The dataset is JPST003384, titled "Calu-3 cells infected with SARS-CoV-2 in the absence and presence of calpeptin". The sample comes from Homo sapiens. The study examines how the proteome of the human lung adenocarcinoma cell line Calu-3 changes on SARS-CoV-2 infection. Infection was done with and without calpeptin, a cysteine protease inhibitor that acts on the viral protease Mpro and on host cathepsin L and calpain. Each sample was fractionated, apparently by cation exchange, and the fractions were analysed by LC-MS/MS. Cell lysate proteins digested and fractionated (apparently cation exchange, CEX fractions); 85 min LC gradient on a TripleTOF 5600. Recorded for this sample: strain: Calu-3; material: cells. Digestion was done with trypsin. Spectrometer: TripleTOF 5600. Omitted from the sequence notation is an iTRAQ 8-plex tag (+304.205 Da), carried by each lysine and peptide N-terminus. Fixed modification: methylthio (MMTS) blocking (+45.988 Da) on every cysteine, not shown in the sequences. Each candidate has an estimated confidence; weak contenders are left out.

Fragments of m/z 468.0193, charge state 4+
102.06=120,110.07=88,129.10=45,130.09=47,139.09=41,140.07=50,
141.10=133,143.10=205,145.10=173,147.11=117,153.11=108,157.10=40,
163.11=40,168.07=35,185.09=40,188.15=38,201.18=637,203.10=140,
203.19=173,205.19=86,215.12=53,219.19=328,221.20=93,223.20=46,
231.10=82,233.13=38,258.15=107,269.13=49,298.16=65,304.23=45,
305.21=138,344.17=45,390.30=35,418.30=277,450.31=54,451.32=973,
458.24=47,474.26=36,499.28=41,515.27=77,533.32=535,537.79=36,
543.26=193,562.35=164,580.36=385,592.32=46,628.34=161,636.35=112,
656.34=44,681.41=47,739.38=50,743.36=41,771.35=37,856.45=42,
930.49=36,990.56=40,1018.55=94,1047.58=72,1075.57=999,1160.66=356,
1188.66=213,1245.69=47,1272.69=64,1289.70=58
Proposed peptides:
#1 LDEREAGITEK (confidence 0.99)
Chemical formula: C66[13C]14H137N21[15N]2O27
Calculated mass: 1868.0465 Da
Explained intensity: 55%
Bond coverage: 8 of 10
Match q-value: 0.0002
From protein: Triosephosphate isomerase (TPI1, P60174)
Residues: 132-142
Organism: Homo sapiens
Neutral mass: 1868.048 Da
Order not fixed by the main ion series: E3-E5
Matched peaks: 1075.57 [b7] | 451.32 [y1] | 533.32 [b2] | 580.36 [y2] | 1160.66 [a8] | 418.30 [b1] | 1188.66 [b8] | 562.35 [y2-H2O] | 203.10 [int. TE-CO] | 305.21 [whole tag] | 102.06 [E immonium] | 636.35 [b9-H2O 2+] | 1018.55 [b6] | 231.10 [int. TE] | 1047.58 [a7] | 1289.70 [b9] | 681.41 [y3] | 990.56 [a6] | 474.26 [b5 2+] | 930.49 [b5-NH3] | 390.30 [a1]